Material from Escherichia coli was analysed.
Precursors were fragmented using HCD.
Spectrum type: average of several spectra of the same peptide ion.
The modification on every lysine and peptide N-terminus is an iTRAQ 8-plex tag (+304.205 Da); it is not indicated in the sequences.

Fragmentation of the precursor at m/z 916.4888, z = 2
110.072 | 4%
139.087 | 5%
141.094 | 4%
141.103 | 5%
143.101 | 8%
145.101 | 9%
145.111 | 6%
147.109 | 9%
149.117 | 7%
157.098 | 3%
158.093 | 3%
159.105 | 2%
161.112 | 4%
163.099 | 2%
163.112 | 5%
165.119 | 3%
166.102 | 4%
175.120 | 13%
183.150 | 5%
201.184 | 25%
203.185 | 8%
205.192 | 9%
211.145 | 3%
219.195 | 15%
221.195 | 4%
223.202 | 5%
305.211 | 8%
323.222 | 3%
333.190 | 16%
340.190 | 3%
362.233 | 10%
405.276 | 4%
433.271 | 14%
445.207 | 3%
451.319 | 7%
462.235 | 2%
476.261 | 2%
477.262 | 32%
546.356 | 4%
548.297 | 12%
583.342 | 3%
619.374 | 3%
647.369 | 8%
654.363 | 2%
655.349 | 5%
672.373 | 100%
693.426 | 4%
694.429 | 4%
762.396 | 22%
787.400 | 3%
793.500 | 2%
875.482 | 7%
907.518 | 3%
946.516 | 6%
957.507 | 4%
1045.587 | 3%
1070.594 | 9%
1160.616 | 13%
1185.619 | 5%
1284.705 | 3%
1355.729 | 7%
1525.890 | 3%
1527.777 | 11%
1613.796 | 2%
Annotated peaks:
y(1) +R: 175.120
y(3) +GT: 333.190
y(4) +E: 462.235
y(6) +PI: 672.373
y(7) +D: 787.400
y(9) +AV: 957.507
y(10) +I: 1070.594
y(11) +D: 1185.619
y(12) +V: 1284.705
y(13) +A: 1355.729
b(1) +G: 362.233
b(2) +D: 477.262
b(3) +A: 548.297
b(4) +V: 647.369
b(5) +D: 762.396
b(6) +I: 875.482
b(7) +A: 946.516
b(8) +V: 1045.587
b(9) +D: 1160.616
y(1)-NH3: 158.093
y(4)-NH3: 445.207
y(6)-H2O: 654.363
y(6)-NH3: 655.349
a(4): 619.374
internal PI-CO: 183.150
internal PI: 211.145
internal PIE: 340.190
intact tag: 305.211
Match: GDAVDIAVDPIEGTR (confidence 99%)
PTMs: only the fixed ones
Formula: C71[13C]7H130N21[15N]O28
Intensity explained: 60%
Species: Escherichia coli
Order not fixed by the main ion series: P10-I11, G13-T14